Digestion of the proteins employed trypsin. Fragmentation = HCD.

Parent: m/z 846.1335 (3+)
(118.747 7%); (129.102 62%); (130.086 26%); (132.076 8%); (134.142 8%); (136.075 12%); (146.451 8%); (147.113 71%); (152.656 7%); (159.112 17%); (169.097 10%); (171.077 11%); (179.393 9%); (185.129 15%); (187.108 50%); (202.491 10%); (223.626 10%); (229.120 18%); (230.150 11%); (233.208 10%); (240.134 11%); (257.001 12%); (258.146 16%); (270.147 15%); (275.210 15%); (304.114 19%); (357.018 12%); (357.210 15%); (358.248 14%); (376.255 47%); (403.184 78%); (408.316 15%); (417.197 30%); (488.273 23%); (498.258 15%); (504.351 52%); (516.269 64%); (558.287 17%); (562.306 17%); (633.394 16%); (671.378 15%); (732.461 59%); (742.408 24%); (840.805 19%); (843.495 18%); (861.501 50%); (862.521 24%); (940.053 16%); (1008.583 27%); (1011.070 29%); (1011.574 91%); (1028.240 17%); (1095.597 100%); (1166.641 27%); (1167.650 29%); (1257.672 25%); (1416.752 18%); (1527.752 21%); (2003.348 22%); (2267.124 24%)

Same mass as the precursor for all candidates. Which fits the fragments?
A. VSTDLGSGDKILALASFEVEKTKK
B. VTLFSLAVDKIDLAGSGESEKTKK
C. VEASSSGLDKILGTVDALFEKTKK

A, namely VSTDLGSGDKILALASFEVEKTKK.

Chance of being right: 0.99
Ions assigned: y1-H2O 129.102, y1-NH3 130.086, y1 147.113, a2 159.112, b2-H2O 169.097, int. LA 185.129, b2 187.108, int. DL 229.120, int. KT 230.150, int. EK-H2O 240.134, int. EK 258.146, b3-H2O 270.147, y2 275.210, int. STD 304.114, y3-H2O 358.248, y3 376.255, b4 403.184, int. STDL 417.197, a5 488.273, b5-H2O 498.258, y4 504.351, b5 516.269, y5 633.394, y6 732.461, y7-H2O 843.495, y7 861.501, y8 1008.583, y19++ 1011.070, y9 1095.597, y10 1166.641, y10 M+1 1167.650, b13 1257.672